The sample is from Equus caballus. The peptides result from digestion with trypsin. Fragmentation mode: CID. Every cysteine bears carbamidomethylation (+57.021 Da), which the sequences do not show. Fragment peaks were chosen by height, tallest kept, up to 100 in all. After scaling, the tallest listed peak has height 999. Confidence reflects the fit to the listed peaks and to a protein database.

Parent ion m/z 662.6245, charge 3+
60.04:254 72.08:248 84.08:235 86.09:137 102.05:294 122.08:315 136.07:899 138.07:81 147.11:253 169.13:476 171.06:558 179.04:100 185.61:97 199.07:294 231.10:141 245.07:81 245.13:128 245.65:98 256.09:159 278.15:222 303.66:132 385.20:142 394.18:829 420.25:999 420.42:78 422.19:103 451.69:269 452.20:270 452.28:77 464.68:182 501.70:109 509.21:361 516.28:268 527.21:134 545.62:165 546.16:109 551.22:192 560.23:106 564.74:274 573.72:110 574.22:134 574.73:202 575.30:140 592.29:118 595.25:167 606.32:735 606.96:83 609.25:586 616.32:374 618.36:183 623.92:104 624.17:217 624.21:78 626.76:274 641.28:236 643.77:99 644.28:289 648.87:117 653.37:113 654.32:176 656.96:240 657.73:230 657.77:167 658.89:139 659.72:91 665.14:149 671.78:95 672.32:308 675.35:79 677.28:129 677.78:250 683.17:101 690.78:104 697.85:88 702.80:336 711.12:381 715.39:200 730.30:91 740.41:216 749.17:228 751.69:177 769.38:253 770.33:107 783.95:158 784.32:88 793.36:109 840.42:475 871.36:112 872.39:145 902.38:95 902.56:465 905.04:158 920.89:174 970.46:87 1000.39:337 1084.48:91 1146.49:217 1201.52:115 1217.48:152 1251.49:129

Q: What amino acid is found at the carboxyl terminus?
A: Lysine (K)

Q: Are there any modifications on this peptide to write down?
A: No, nothing to report.

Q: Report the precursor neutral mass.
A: 1984.852 Da, where the mass equals 3 times (m/z − 1.00728).

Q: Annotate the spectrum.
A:
- y1, 147.11
- y4, 420.25
- y5, 606.32
- y5^2, 303.66
- y6, 769.38
- y6^2, 385.20
- y7, 840.42
- y9, 1084.48
- y11^2, 657.77
- b5, 672.32
- b6^2, 394.18
- b7, 902.38
- b7^2, 451.69
- b8^2, 509.21
- b9^2, 573.72
- b10, 1217.48
- b10^2, 609.25
- b11^2, 690.78
- y15-NH3^2, 920.89
- b5-H2O, 654.32
- b6-NH3, 770.33
- b8-NH3, 1000.39
- prec-NH3^3, 656.96
- imm(S), 60.04
- imm(V), 72.08
- imm(K-NH3), 84.08
- imm(E), 102.05
- imm(Y), 136.07
- b7^2 13C, 452.20
- b9^2 13C, 574.22

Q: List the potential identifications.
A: KREEEDDDEAYWSSVK (0.99)

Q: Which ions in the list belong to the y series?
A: y1, y4, y5, y6, y7, y9 and y11.

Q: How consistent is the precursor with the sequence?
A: The m/z should be 662.6290 in theory, so the error is -6.7 ppm.

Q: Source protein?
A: 5'-nucleotidase, cytosolic IB (NT5C1B, F7AJ59), residues 267 to 282.

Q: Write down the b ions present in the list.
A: b5, b6, b7, b8, b9, b10 and b11.